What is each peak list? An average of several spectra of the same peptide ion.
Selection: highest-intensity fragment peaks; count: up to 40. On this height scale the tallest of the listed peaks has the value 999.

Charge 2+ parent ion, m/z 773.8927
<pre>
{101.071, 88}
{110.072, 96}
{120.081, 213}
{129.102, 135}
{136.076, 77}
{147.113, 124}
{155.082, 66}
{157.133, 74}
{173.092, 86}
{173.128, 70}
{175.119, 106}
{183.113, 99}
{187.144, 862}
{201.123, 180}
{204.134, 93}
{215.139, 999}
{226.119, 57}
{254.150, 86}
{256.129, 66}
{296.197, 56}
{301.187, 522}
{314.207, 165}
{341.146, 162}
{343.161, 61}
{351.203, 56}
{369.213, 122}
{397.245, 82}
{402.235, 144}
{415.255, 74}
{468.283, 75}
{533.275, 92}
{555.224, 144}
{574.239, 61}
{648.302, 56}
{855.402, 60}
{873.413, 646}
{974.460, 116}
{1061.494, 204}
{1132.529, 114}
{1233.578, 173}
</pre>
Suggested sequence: TLVTASTPGADMTPGK [confident]
Bond coverage: 12 of 15 | Protein: Flagellar basal-body rod protein FlgF (flgF, P75938) | Protein's organism: Escherichia coli
Assigned peaks: 147.113: y1; 204.134: y2; 301.187: y3; 402.235: y4; 533.275: y5; 648.302: y6; 873.413: y9; 974.460: y10; 1061.494: y11; 1132.529: y12; 1233.578: y13; 215.139: b2; 314.207: b3; 415.255: b4; 129.102: y1-H2O; 855.402: y9-H2O; 296.197: b3-H2O; 397.245: b4-H2O; 468.283: b5-H2O; 187.144: a2; 155.082: int. PG; 173.092: int. TA; 173.128: int. VT-CO; 183.113: int. VT-H2O; 201.123: int. VT; 226.119: int. PGA; 256.129: int. TPG; 341.146: int. PGAD; 343.161: int. STPG

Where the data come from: Derived from Escherichia coli. Precursor fragmentation: HCD.